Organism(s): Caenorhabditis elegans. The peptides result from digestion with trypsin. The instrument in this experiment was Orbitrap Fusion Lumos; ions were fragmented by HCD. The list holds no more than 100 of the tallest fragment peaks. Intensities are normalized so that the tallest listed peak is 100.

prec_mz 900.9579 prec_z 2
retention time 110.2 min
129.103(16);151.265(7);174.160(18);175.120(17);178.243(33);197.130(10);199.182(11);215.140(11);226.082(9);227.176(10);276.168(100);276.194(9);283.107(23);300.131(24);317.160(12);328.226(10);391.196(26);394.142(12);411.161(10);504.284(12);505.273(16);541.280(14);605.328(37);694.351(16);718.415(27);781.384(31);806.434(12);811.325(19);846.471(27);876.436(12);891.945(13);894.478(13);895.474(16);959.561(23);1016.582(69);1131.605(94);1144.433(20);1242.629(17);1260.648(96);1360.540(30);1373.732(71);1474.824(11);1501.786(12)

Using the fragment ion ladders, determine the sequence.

From precursor m/z 900.9579 and charge 2+, the neutral mass comes to 1799.901 Da.

The y ions, taken from the C-terminus, build up from water plus a proton (19.018):
y1 175.120: +156.102 = R
y2 276.168: +101.048 = T
y3 391.196: +115.028 = D
y4 504.284: +113.088 = L/I
y5 605.328: +101.044 = T
y6 718.415: +113.087 = L/I
y7 846.471: +128.056 = Q
y8 959.561: +113.090 = L/I
y9 1016.582: +57.021 = G
y10 1131.605: +115.023 = a mass that would fit D
y11 1260.648: +129.043 = E
y12 1373.732: +113.084 = L/I
y13 1501.786: +128.054 = Q
Last y ion to MH+: 299.12 = a gap, left open

b series, N-terminal end first, starting from the mass of a proton (1.007):
b 300.131: +299.124 = a gap, left open
b 541.280: +241.149 = a gap that may be L/I + Q (this step gives no order)

So far the sequence reads <gap 299.124>QLE<gap 115.023>GLQLTLDTR, with masses in place of the unread parts. Read L as L or I.

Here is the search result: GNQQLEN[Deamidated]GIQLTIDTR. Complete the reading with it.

GNQ weighs 299.123, for the gap of 299.124.
N[Deamidated] weighs 115.027, for the gap of 115.023.
Calculated mass 1799.901 Da; observed 1799.901 Da.

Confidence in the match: 0.99
Labelled peaks: y1 (175.120) | internal LT-H2O (197.130) | internal LT (215.140) | y2 (276.168) | b3-NH3 (283.107) | b3 (300.131) | internal LTI (328.226) | y3 (391.196) | b4-NH3 (411.161) | y4 (504.284) | b5 (541.280) | y5 (605.328) | y6 (718.415) | y7 (846.471) | y8 (959.561) | y9 (1016.582) | y10 (1131.605) | y11-H2O (1242.629) | y11 (1260.648) | y12 (1373.732) | y13 (1501.786)